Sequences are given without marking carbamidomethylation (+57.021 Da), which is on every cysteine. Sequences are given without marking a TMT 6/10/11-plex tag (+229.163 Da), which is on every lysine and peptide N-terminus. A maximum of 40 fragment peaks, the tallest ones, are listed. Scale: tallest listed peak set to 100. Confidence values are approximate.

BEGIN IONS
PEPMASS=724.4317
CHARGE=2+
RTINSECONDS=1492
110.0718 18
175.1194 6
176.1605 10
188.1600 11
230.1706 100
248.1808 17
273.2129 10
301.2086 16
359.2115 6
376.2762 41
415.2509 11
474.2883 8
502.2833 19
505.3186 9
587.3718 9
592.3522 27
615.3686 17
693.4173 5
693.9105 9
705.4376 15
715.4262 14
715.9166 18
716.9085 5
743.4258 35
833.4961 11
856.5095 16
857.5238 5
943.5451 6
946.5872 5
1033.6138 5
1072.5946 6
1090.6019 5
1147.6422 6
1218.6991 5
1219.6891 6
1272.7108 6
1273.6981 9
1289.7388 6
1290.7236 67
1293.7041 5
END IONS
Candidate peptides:
  ANSLQISEK (0.99)
PTMs: only the fixed ones
Precursor error: +2.8 ppm
Explained intensity: 66%
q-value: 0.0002
Measured neutral mass: 1446.849 Da
Order taken from the database: none
Marked peaks: 230.1706 (whole tag) | 273.2129 (a1) | 301.2086 (b1) | 376.2762 (y1) | 415.2509 (b2) | 474.2883 (a3) | 502.2833 (b3) | 505.3186 (y2) | 587.3718 (a4) | 592.3522 (y3) | 615.3686 (b4) | 705.4376 (y4) | 715.4262 (precursor-H2O^2) | 715.9166 (precursor-NH3^2) | 743.4258 (b5) | 833.4961 (y5) | 856.5095 (b6) | 943.5451 (b7) | 946.5872 (y6) | 1033.6138 (y7) | 1072.5946 (b8)

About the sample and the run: The origin of the sample is Homo sapiens. Synovial tissue lysed in SDT buffer (SDS, Tris, DTT), trypsin digestion, TMT labelling, high pH reversed-phase fractionation into fractions, LC-MS/MS on Q Exactive. Recorded for this sample: run type: fraction series; material: synovial tissue; mixed groups: rheumatoid arthritis pools and osteoarthritis pools; extract: high pH reversed-phase peptide fraction. Digest: trypsin. Acquisition: HCD on Q Exactive.